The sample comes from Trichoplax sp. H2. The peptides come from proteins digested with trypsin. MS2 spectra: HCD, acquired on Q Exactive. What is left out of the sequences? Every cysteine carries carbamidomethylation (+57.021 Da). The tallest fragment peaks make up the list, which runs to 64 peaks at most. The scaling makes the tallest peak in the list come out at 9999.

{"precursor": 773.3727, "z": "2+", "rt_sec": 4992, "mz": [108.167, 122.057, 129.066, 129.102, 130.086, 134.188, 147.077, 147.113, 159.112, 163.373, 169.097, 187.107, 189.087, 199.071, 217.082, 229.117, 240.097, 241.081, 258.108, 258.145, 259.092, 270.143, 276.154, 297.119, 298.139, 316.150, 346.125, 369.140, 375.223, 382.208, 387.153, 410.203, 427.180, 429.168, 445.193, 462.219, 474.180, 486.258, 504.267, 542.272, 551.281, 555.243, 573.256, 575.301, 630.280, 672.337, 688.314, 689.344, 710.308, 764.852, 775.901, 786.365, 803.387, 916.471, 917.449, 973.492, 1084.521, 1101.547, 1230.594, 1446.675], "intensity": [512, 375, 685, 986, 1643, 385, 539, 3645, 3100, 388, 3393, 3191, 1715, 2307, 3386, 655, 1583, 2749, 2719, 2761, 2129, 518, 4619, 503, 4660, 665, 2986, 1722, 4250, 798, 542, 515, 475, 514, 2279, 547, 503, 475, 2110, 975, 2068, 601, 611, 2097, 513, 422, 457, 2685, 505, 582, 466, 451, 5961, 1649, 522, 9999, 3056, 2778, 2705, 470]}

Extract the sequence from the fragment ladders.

The precursor is at m/z 773.3727, its charge is 2+, and its neutral mass is 1544.731 Da.

y ions, from the C-terminus, starting at water plus a proton (19.018):
y1 147.113: +128.095 = K
y2 276.154: +129.041 = E
y3 375.223: +99.069 = V
y4 504.267: +129.044 = E
y5 575.301: +71.034 = A
y6 689.344: +114.043 = N
y7 803.387: +114.043 = N
y8 916.471: +113.084 = L/I
y9 973.492: +57.021 = G
y10 1101.547: +128.055 = Q
y11 1230.594: +129.047 = E
y13 1446.675: +216.081 = maybe D + T, or E + S; order not shown
MH+ minus the last y ion: 99.06 = V

From a start of one proton (1.007), the b ions read from the N-terminal end:
b2 187.107: +186.100 = maybe S + V; order not shown
b3 316.150: +129.043 = E
b4 445.193: +129.043 = E
b5 573.256: +128.063 = Q
b6 630.280: +57.024 = G

Across the two ladders, b 187.107 to the complement of y 1446.675: 87.04 = S

Answer: the peptide is VSEEQGLNNAEVEK, with calculated mass 1544.732 Da. The steps do not tell L from I, so the letters chosen there are not shown by the ladders.

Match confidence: confident, 99%
Ions assigned: 973.492 (y9), 803.387 (y7), 298.139 (b3-H2O), 276.154 (y2), 375.223 (y3), 147.113 (y1), 169.097 (b2-H2O), 217.082 (internal SE), 187.107 (b2), 159.112 (a2), 1084.521 (y10-NH3), 346.125 (internal SEE), 1101.547 (y10), 258.145 (y2-H2O), 241.081 (internal EE-H2O), 258.108 (internal EQ), 1230.594 (y11), 689.344 (y6), 199.071 (internal SE-H2O), 445.193 (b4), 259.092 (internal EE), 504.267 (y4), 575.301 (y5), 551.281 (y10(2+)), 369.140 (internal EEQ-H2O), 189.087 (internal SE-CO), 916.471 (y8), 130.086 (y1-NH3), 240.097 (internal EQ-H2O), 129.102 (y1-H2O), 542.272 (y10-H2O(2+)), 316.150 (b3), 229.117 (internal EV), 573.256 (b5), 555.243 (b5-H2O), 764.852 (parent-NH3(2+)), 387.153 (internal EEQ), 429.168 (internal NNAE), 630.280 (b6), 474.180 (internal SEEQ), 486.258 (y4-H2O), 427.180 (b4-H2O), 1446.675 (y13), 786.365 (y7-NH3)